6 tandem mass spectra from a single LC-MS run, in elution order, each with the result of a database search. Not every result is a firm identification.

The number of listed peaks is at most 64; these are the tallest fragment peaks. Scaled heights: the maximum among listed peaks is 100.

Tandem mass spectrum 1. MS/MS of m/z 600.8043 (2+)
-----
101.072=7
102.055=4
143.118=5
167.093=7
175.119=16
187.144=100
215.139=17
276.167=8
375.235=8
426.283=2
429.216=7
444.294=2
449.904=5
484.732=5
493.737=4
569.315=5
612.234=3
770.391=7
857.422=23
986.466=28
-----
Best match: TLESSNH[Carbamidomethyl]VTR
Confidence in the match: 90%
Not ruled out: none in contention
Error: +3.8 ppm
Measured neutral mass: 1199.594 Da
Fragment matches:
102.055 → E immonium
175.119 → y1
187.144 → a2
215.139 → b2
276.167 → y2
375.235 → y3
429.216 → y7(2+)
484.732 → y8-H2O(2+)
493.737 → y8(2+)
569.315 → y4
770.391 → y6
857.422 → y7
986.466 → y8

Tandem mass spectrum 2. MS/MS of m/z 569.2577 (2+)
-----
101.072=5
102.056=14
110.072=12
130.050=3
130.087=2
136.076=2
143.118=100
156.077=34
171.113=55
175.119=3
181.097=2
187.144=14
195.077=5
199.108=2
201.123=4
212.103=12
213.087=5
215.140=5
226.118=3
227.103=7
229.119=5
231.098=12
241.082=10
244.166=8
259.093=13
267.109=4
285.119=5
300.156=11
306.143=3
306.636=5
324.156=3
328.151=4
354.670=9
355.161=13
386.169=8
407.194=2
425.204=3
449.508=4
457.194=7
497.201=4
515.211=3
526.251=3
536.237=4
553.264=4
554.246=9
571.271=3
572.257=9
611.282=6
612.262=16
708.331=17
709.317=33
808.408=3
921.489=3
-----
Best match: AVEEPPQ[Deamidated]TEH
Confidence in the match: 98%
Not ruled out: none in contention
Error: +2.0 ppm
Measured neutral mass: 1136.501 Da
Fragment matches:
102.056 → E immonium
110.072 → H immonium
143.118 → a2
156.077 → y1
171.113 → b2
199.108 → int. EP-CO
201.123 → int. VE-CO
213.087 → int. Q[Deamidated]T-H2O
227.103 → int. EP
229.119 → int. VE
231.098 → int. Q[Deamidated]T
241.082 → int. EE-H2O
259.093 → int. EE
267.109 → y2-H2O
285.119 → y2
300.156 → b3
306.143 → int. EPP-H2O
306.636 → y5(2+)
324.156 → int. EPP
328.151 → int. PQ[Deamidated]T
355.161 → y6(2+)
386.169 → y3
425.204 → int. PPQ[Deamidated]T
457.194 → int. PQ[Deamidated]TE
497.201 → y4-H2O
515.211 → y4
526.251 → b5
554.246 → int. PPQ[Deamidated]TE
612.262 → y5
709.317 → y6

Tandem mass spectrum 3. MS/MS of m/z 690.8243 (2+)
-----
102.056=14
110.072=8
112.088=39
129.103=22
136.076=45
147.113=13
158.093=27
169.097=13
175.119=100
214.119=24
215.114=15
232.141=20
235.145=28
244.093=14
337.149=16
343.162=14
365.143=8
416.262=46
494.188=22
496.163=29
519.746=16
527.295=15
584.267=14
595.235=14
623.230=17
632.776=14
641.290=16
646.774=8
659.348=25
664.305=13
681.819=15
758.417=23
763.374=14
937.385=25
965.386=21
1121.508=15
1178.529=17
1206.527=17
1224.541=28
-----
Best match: VNEEEVGGEALGR plus a sodium ion in place of a proton (+21.982 Da), site not determined
Confidence in the match: 90%
Not ruled out: none in contention
Measured neutral mass: 1379.634 Da
Fragment matches:
102.056 → E immonium
112.088 → R-NH3 immonium
158.093 → y1-NH3
175.119 → y1
214.119 → b2
215.114 → y2-NH3
232.141 → y2
244.093 → int. NE
343.162 → b3
416.262 → y4
494.188 → b4
519.746 → y10(2+)
527.295 → y5-H2O
584.267 → y11(2+)
595.235 → a5
623.230 → b5
632.776 → y12-NH3(2+)
641.290 → y12(2+)
659.348 → y7
681.819 → p-H2O(2+)
758.417 → y8
937.385 → a9
965.386 → b9
1178.529 → a12
1206.527 → b12

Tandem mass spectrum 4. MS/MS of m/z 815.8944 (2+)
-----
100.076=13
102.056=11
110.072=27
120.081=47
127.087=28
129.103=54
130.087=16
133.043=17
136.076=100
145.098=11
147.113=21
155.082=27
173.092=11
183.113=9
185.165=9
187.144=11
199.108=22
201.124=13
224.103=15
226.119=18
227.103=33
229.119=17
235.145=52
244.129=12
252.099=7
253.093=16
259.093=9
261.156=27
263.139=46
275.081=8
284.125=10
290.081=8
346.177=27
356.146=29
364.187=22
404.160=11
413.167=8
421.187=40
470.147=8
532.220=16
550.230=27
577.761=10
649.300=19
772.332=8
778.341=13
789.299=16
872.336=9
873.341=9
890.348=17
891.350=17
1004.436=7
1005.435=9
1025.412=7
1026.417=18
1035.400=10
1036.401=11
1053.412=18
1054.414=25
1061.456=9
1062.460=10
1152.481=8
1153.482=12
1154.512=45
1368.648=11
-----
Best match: YVTLPVADQDTC[Carbamidomethyl]VK, carrying a sodium ion in place of a proton (+21.982 Da) at an undetermined site
Confidence in the match: 40%
Not ruled out: none in contention
Measured neutral mass: 1629.774 Da
Fragment matches:
129.103 → y1-H2O
130.087 → y1-NH3
133.043 → C(cam) immonium
136.076 → Y immonium
147.113 → y1
235.145 → a2
263.139 → b2
346.177 → b3-H2O
364.187 → b3
577.761 → y10(2+)
772.332 → y6
1154.512 → y10
1368.648 → y12

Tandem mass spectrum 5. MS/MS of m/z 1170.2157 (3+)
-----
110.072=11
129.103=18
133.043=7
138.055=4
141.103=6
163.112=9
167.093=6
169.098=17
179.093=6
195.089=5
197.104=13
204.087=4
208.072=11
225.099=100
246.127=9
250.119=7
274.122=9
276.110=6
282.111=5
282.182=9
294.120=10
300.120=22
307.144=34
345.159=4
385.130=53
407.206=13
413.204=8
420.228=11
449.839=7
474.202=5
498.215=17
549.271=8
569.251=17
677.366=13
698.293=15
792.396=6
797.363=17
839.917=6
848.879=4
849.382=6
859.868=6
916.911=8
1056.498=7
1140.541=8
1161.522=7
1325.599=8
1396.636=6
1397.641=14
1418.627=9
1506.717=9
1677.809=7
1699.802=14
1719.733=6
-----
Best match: SHC[Carbamidomethyl]IAEVKEDDLPSDLPALAADFAEDKEIC[Carbamidomethyl]K + a sodium ion in place of a proton (+21.982 Da) (site open)
Confidence in the match: 90%
Not ruled out: none in contention
Measured neutral mass: 3507.625 Da
Fragment matches:
110.072 → H immonium
129.103 → y1-H2O
133.043 → C(cam) immonium
141.103 → int. PA-CO
169.098 → int. PA
197.104 → a2
225.099 → b2
246.127 → int. C[Carbamidomethyl]I-CO
274.122 → int. C[Carbamidomethyl]I
282.111 → int. PSD-H2O
282.182 → int. LPA
300.120 → int. PSD
307.144 → y2
345.159 → int. C[Carbamidomethyl]IA
385.130 → b3
413.204 → int. DLPS
420.228 → y3
474.202 → int. C[Carbamidomethyl]IAE
498.215 → b4
549.271 → y4
569.251 → b5
677.366 → y5
698.293 → b6
792.396 → y6
797.363 → b7
848.879 → b15(2+)
849.382 → b15(2+) M+1
1056.498 → y19(2+)
1161.522 → y9
1397.641 → b12
1418.627 → y12
1699.802 → y15

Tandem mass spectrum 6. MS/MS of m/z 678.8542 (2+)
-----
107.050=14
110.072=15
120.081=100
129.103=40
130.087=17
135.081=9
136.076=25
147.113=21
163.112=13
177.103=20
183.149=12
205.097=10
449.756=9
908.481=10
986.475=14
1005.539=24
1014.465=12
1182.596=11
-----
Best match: GFFPLGFPEPVK + a sodium ion in place of a proton (+21.982 Da) (site open)
Confidence in the match: 40%
Not ruled out: none in contention
Measured neutral mass: 1355.694 Da
Fragment matches:
120.081 → F immonium
129.103 → y1-H2O
130.087 → y1-NH3
147.113 → y1
177.103 → a2
205.097 → b2
908.481 → y8
986.475 → a9
1005.539 → y9
1014.465 → b9

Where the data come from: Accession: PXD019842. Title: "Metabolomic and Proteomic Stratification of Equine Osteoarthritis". The material is from Equus caballus. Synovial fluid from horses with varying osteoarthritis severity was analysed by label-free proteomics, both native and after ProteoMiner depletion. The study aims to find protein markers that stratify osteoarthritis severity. Conditions of this sample: material: synovial fluid; extract: native (no depletion). The digest was prepared with trypsin. The data come from Q Exactive.